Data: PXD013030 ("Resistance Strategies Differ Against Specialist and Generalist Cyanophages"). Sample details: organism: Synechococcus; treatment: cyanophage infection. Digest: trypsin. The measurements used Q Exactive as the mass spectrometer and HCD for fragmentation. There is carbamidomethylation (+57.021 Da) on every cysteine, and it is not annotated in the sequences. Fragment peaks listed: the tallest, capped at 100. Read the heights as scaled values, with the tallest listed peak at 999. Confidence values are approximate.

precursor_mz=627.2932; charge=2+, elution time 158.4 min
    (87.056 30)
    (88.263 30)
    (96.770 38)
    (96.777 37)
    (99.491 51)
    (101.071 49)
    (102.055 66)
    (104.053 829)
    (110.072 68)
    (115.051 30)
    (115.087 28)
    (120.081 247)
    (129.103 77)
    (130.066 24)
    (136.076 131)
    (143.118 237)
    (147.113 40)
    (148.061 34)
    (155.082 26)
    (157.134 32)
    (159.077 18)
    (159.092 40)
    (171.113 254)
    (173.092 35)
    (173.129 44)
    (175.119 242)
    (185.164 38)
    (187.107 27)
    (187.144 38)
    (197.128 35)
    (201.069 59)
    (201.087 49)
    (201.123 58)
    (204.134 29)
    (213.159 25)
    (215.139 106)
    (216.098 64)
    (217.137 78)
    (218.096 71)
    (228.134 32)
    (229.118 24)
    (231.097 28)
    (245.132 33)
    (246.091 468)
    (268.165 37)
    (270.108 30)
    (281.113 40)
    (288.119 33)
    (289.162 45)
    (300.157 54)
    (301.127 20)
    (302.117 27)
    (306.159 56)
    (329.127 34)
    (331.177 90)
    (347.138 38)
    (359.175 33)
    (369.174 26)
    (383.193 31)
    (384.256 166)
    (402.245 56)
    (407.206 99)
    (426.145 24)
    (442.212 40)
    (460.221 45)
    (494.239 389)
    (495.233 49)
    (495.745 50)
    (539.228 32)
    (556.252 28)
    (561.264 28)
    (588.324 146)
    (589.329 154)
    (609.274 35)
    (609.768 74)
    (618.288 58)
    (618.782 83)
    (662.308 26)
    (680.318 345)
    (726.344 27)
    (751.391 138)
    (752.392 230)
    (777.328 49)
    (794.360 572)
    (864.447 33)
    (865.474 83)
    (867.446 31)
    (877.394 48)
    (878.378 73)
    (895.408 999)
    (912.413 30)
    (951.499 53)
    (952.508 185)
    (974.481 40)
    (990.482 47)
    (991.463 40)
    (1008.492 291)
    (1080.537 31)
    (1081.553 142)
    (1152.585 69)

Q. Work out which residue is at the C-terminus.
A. Residue: arginine (R).

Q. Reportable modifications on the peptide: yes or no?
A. No, none to report.

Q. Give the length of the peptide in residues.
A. Number of residues: 11.

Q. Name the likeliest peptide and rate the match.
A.
- GGMLTNWSTMR 0.99

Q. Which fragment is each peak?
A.
y7 895.408
immonium M 104.053
y6 794.360
b3 246.091
y4 494.239
y5 680.318
y8 1008.492
y1 175.119
internal LT 215.139
y3 407.206
a4 331.177
precursor-NH3^2+ 618.782
internal ML-CO 217.137
y7-NH3 878.378
a3 218.096
internal TN 216.098
precursor-H2O^2+ 618.288
y2 306.159
y8-H2O^2+ 495.745
y6-NH3 777.328
y7-H2O 877.394
y8-H2O 990.482
b5 460.221
immonium W 159.092
y8-NH3 991.463
b5-H2O 442.212
internal LT-CO 187.144
internal LT-H2O 197.128
b4 359.175
internal ML 245.132
a2 87.056
b2 115.051
y9-H2O^2+ 561.264
b6-H2O 556.252
y5-H2O 662.308
internal NW 301.127

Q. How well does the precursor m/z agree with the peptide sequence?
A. Theoretical m/z = 627.2919, thus error = +2.1 ppm.

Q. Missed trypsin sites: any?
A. No missed sites.

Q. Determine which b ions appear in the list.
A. b2, b3, b4 and b5.